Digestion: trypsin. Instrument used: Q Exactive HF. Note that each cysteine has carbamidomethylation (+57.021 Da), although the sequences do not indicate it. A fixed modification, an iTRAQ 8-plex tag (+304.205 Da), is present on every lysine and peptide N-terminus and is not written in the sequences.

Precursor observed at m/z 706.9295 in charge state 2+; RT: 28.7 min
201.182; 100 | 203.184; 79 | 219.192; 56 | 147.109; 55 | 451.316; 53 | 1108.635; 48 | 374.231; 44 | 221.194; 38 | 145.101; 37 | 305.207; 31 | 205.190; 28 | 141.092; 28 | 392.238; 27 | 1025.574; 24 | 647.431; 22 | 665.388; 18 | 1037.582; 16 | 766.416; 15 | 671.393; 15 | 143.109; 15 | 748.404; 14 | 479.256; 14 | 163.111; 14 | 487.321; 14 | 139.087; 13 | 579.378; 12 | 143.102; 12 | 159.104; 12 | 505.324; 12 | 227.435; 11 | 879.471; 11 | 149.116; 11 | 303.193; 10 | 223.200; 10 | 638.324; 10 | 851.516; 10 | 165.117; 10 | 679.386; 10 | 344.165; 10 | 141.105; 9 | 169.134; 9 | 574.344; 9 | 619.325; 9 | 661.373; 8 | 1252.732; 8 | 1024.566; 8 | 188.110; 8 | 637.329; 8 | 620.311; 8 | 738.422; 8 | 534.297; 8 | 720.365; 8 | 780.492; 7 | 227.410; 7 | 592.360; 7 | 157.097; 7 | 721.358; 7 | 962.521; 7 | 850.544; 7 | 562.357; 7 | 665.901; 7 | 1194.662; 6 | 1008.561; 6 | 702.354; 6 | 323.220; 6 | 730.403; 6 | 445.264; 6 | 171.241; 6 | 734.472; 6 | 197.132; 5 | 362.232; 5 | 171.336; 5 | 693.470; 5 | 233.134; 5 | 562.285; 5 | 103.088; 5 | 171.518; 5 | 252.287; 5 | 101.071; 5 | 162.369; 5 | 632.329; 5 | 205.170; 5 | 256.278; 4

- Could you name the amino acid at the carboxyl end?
  Lysine (K).

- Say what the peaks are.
  451.316 is y1 +K, 647.431 is y3 +PV, 734.472 is y4 +S, 392.238 is b1 +S, 505.324 is b2 +L, 592.360 is b3 +S, 679.386 is b4 +S, 766.416 is b5 +S, 962.521 is b7 +PV, 487.321 is b2-H2O, 574.344 is b3-H2O, 661.373 is b4-H2O, 748.404 is b5-H2O, 738.422 is a5, 305.207 is cleaved tag

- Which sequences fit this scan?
  1. SLSSSPVK, strong

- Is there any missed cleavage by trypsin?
  No missed cleavages.

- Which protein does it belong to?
  CDC42 effector protein 4 (CDC42EP4, A0A452E578), residues 141 to 148 (not unique: other genes encoding it, 1).

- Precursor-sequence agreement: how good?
  That is an error of -3.6 ppm, since the calculated m/z is 706.9321.